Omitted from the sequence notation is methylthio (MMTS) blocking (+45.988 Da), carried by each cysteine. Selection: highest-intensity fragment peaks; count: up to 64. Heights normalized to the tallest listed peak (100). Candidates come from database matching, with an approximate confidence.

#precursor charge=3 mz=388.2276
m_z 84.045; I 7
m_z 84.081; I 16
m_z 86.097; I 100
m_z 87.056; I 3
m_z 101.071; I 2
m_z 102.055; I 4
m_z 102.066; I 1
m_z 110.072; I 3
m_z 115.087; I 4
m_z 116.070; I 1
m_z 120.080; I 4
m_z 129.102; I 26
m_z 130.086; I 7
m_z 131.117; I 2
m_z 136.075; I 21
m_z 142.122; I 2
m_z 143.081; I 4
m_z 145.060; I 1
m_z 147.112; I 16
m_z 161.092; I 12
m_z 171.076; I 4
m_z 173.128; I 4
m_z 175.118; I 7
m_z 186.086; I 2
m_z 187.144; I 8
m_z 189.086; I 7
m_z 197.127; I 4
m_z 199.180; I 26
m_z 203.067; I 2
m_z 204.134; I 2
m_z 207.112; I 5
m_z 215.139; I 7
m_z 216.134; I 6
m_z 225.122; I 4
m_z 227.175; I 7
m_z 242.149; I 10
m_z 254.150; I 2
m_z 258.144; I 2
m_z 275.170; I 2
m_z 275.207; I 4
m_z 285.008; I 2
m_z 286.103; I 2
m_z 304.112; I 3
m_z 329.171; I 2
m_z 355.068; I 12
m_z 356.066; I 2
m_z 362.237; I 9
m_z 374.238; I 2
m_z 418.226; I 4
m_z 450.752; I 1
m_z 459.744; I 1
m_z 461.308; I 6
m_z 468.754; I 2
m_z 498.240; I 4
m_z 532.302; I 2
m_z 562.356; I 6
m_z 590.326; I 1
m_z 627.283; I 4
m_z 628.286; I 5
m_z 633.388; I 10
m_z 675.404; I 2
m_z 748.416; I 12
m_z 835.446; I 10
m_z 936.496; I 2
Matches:
- ILTSDATVSKK, 0.50
- IITSDATVSKK, 0.50
Observed mass: 1161.661 Da
Annotated peaks (top candidate): K-NH3 immonium (84.081), L/I immonium (86.097), y1-H2O (129.102), y1-NH3 (130.086), y1 (147.112), TS-CO internal (161.092), TS-H2O internal (171.076), LT-CO internal (187.144), TS internal (189.086), LT-H2O internal (197.127), a2 (199.180), SD internal (203.067), LT internal (215.139), SK internal (216.134), b2 (227.175), y2 (275.207), TSD-H2O internal (286.103), TSD internal (304.112), y3 (362.237), y8^2 (418.226), y9-H2O^2 (459.744), y4 (461.308), y9^2 (468.754), y5 (562.356), y6 (633.388), y7 (748.416), y8 (835.446), y9 (936.496)

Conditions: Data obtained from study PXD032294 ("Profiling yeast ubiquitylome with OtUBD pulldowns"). Origin (species): Saccharomyces cerevisiae. Experimental condition: material: whole cell lysate, affinity pulldown eluate; medium: YPD; time: mid-exponential phase. Digest: trypsin. These spectra were measured on Q Exactive.